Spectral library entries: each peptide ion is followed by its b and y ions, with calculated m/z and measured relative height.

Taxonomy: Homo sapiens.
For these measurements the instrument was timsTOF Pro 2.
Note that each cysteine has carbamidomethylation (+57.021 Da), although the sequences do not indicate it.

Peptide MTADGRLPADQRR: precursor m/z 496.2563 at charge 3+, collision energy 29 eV
230.143	999	y3^2
331.220	96	y2
419.159	247	b4
459.279	289	y3
574.306	550	y4
592.318	151	y10^2
627.837	298	y11^2
632.282	261	b6
645.343	257	y5
656.825	600	b12^2
678.361	586	y12^2
745.366	115	b7
913.456	280	b9
1028.483	367	b10

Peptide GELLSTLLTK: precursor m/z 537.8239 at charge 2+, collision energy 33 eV
300.155	258	b3
361.245	225	y3
474.329	161	y4
575.376	215	y5
662.408	999	y6
714.403	161	b7
775.492	261	y7
888.576	261	y8

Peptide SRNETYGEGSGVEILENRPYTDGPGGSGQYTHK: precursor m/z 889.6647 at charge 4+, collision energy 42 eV
469.204	406	b8^2
516.249	969	y10^2
544.760	729	y11^2
548.283	263	y4
569.742	721	b11^2
588.274	406	b5
602.273	999	y12^2
619.276	879	b12^2
683.797	390	b13^2
733.363	586	y6
740.339	338	b14^2
751.337	458	b6
782.855	353	y15^2
796.881	173	b15^2
808.358	180	b7
820.395	413	y7
860.906	699	y16^2
861.402	451	b16^2
877.416	503	y8
917.927	353	y17^2
918.424	413	b17^2
934.438	390	y9
937.401	368	b8
982.448	270	y18^2
994.422	421	b9
1031.490	473	y10
1038.990	668	y19^2
1081.454	376	b10
1088.512	541	y11
1095.532	601	y20^2
1138.476	300	b11
1160.054	451	y21^2
1203.539	368	y12
1234.570	458	b22^2
1237.544	406	b12
1310.125	353	y25^2
1311.607	526	b24^2
1366.587	150	b13
1368.628	541	b26^2

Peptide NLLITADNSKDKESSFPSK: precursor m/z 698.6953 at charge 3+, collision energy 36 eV
228.134	86	b2
331.198	226	y3
341.218	378	b3
454.302	284	b4
478.266	329	y4
555.350	243	b5
565.298	362	y5
620.314	41	y11^2
652.330	473	y6
677.336	547	y12^2
734.849	354	y13^2
770.368	370	y14^2
781.373	210	y7
820.892	415	y15^2
877.434	629	y16^2
909.468	185	y8
933.976	999	y17^2
974.487	382	b18^2
990.518	119	y18^2
1024.495	169	y9
1152.589	292	y10
1353.664	111	y12
1468.691	152	y13

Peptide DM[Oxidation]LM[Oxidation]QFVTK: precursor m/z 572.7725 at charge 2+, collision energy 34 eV
248.160	598	y2
263.070	130	b2
347.229	302	y3
376.154	308	b3
494.297	493	y4
523.189	469	b4
622.356	278	y5
651.248	123	b5
769.391	74	y6
798.316	376	b6
882.475	999	y7
897.384	351	b7

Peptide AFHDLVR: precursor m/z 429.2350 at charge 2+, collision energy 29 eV
356.172	281	b3
387.271	299	y3
471.199	373	b4
502.298	999	y4
584.283	230	b5
639.357	640	y5
683.351	230	b6
786.426	51	y6

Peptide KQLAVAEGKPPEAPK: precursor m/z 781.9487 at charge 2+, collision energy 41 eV
370.245	828	b3
441.282	256	b4
540.350	580	b5
541.298	350	y5
611.388	478	b6
638.351	606	y6
740.430	999	b7
766.446	768	y7
797.452	794	b8
823.467	444	y8
925.547	401	b9
952.510	606	y9
1022.599	751	b10
1023.547	589	y10
1122.615	572	y11
1193.652	444	y12
1306.737	196	y13